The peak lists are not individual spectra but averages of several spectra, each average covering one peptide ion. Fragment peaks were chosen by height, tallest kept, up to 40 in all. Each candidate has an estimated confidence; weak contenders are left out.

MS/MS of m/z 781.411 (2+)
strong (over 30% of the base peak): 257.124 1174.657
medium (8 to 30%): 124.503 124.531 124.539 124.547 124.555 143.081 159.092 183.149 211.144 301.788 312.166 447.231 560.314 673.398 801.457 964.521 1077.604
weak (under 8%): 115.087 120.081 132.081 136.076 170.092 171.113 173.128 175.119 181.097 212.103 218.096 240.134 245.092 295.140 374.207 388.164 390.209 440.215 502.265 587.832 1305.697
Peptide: AANMPLYQLLGGASR, 99%
Mods: none
Molecular formula: C68H112N20O20S
Calculated mass: 1560.8082 Da
Explained intensity: 67%
Protein: Starvation-sensing protein RspA (rspA, P38104)
Protein positions: 100-114
Species: Escherichia coli
Assigned peaks:
m/z 115.087: a2
m/z 136.076: Y immonium
m/z 143.081: b2
m/z 171.113: int LG
m/z 175.119: y1
m/z 183.149: int PL-CO
m/z 211.144: int PL
m/z 257.124: b3
m/z 374.207: int PLY
m/z 388.164: b4
m/z 390.209: y4
m/z 447.231: y5
m/z 502.265: int PLYQ
m/z 560.314: y6
m/z 587.832: y11++
m/z 673.398: y7
m/z 801.457: y8
m/z 964.521: y9
m/z 1077.604: y10
m/z 1174.657: y11
m/z 1305.697: y12

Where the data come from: This one is from Escherichia coli. MS/MS fragmentation: HCD.